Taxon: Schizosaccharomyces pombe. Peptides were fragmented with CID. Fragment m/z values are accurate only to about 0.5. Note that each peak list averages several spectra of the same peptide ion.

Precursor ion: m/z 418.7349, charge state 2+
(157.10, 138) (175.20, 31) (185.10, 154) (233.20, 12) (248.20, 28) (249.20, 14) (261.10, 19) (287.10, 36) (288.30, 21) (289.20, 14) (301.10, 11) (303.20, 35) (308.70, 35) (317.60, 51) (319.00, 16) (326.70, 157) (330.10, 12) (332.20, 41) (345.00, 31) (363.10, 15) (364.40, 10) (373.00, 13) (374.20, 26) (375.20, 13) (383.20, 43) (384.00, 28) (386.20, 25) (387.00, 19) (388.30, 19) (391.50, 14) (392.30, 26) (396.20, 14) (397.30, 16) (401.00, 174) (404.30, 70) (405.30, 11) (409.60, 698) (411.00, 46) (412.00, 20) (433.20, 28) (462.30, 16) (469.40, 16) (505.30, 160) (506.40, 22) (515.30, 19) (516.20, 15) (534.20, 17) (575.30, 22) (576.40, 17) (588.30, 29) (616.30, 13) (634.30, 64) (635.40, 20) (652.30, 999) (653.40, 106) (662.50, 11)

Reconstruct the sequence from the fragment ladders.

Precursor m/z 418.7349, charge 2+, neutral mass 835.455 Da.

Reading the y ions from the C-terminus, with water plus a proton (19.018) as the start:
y1 175.20: +156.18 = R
y2 303.20: +128.00 = K/Q
y3 404.30: +101.10 = T
y4 505.30: +101.00 = T
y5 652.30: +147.00 = F
From: last y ion; to: whole peptide (MH+); difference: 184.16 = a gap that may be A + L/I, or P + S (this step gives no order)

With a proton (1.007) as the starting point, the b ladder from the N-terminus reads:
b2 185.10: +184.09 = a gap that may be A + L/I, or P + S (this step gives no order)
b3 332.20: +147.10 = F
b4 433.20: +101.00 = T
Taking water and the last b ion from MH+ leaves 385.25 = a gap, not read here

Reading, N- to C-terminus: [184.09 Da]FTT(K/Q)R (unresolved stretches are given as masses).

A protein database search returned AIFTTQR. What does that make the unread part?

- AI: calculated 184.121, observed 184.09
The whole peptide comes to 835.455 Da, against 835.455 measured.

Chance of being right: 99%
What each peak is: a2 or y1-H2O (157.10), y1 (175.20), b2 (185.10), y2 (303.20), y5²⁺ (326.70), b3 (332.20), y6²⁺ (383.20), y3-H2O (386.20), y3 (404.30), y3+i (405.30), precursor-H2O²⁺ (409.60), b4 (433.20), y4 (505.30), y5 (652.30), y5+i (653.40)